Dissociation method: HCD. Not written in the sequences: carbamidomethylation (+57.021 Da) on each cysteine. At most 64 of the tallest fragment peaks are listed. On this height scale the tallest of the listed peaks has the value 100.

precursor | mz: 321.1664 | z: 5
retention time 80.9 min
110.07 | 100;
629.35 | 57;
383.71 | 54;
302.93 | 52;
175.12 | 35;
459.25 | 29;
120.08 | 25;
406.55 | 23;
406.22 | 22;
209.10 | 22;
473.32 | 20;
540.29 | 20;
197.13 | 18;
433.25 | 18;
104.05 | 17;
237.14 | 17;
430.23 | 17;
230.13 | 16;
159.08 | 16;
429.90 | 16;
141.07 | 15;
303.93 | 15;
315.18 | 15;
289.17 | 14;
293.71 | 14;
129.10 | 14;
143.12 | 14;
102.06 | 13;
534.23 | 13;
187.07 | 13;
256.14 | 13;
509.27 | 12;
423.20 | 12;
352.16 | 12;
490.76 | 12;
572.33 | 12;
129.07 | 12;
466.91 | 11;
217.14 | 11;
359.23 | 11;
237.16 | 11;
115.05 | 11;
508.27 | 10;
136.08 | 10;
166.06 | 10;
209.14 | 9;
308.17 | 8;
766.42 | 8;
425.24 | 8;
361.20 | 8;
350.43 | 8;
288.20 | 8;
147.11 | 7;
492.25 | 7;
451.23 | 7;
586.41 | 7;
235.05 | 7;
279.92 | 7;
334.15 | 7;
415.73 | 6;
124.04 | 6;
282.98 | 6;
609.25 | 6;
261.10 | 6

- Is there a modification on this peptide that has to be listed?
  Nope.

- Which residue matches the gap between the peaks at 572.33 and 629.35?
  The two peaks differ by 57.02; this matches glycine (G), residue mass 57.02.

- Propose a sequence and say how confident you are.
  AGGEAHVDVHGIHFR, 99%

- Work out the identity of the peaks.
  immonium H	110.07
y5	629.35
y6++	383.71
y1	175.12
y3	459.25
immonium F	120.08
y10+++ isotope	406.55
y10+++	406.22
AH internal	209.10
y9++	540.29
y7++	433.25
HV internal	237.14
y11+++ isotope	430.23
y3++	230.13
GE-CO internal	159.08
y11+++	429.90
y5++	315.18
y7+++	289.17
immonium E	102.06
GE internal	187.07
y6+++	256.14
HVD internal	352.16
y8++	490.76
y4	572.33
b2	129.07
GG internal	115.05
HV-CO internal	209.14
AHV internal	308.17
y6	766.42
HVDV internal	451.23

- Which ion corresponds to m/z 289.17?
  m/z 289.17 is y7+++: the last 7 residues (VHGIHFR), charge 3+.

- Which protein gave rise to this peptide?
  Malectin (MLEC, Q14165), residues 54 to 68.

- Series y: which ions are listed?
  y1, y3, y4, y5, y6, y7, y8, y9, y10 and y11.